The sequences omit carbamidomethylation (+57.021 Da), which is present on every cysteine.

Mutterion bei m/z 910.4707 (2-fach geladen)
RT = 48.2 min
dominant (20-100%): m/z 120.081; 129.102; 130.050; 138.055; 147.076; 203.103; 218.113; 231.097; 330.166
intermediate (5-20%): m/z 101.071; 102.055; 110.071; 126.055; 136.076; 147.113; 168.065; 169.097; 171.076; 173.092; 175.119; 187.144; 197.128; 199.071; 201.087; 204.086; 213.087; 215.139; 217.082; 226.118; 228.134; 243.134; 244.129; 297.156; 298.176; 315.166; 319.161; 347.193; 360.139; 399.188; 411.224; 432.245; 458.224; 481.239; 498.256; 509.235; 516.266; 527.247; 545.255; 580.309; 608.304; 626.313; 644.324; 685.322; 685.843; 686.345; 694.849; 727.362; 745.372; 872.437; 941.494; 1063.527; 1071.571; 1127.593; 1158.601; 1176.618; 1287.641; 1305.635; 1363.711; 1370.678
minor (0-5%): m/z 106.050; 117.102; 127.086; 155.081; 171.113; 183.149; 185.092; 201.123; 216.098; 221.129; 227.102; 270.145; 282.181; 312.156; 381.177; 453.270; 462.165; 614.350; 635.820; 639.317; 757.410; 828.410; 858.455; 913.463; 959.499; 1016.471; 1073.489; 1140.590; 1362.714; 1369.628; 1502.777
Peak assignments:
  147.076 y_1 +Q
  218.113 y_2 +A
  319.161 y_3 +T
  432.245 y_4 +L
  1063.527 y_10
  1176.618 y_11 +I
  1362.714 y_13 +SV
  231.097 b_2 +TQ[+0.9840]
  330.166 b_3 +V
  458.224 b_4 +Q
  545.255 b_5 +S
  644.324 b_6 +V
  757.410 b_7 +I
  872.437 b_8 +D
  1071.571 b_10 +KA
  1158.601 b_11 +S
  1287.641 b_12 +E
  694.849 b_13²⁺ +T
  130.050 y_1-NH3
  201.087 y_2-NH3
  516.266 y_5-NH3
  213.087 b_2-H2O
  312.156 b_3-H2O
  527.247 b_5-H2O
  626.313 b_6-H2O
  1140.590 b_11-H2O
  1370.678 b_13-H2O
  685.843 b_13-H2O²⁺
  203.103 a_2
  155.081 int. TA-H2O
  173.092 int. TA
  187.144 int. TL-CO
  197.128 int. TL-H2O
  199.071 int. SE-H2O
  215.139 int. TL
  216.098 int. QS
  217.082 int. SE
  228.134 int. VQ
  244.129 int. DK
  297.156 int. VQS-H2O
  315.166 int. VQS
  101.071 imm(Q)
  102.055 imm(E)
  686.345 b_13-H2O²⁺ iso1
  1363.711 y_13 iso1
Putative peptide: TQ[+0.9840]VQSVIDKASETLTAQ
Certainty: high, 98%
Alternatives: none in contention
Modifications: deamidation on Q2
Calculated monoisotopic mass: 1818.9211 Da
From protein: Apolipoprotein A-I (Apoa1, Q00623)
Protein positions: 248-264
Measured neutral mass: 1818.927 Da
Residues whose order the peaks leave open: T1-Q2, K9-A10

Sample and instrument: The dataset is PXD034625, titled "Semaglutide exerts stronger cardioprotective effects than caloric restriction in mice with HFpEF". The origin of the sample is Mus musculus. Experimental condition: material: blood plasma. Digestion enzyme: trypsin. How were the ions fragmented? By HCD.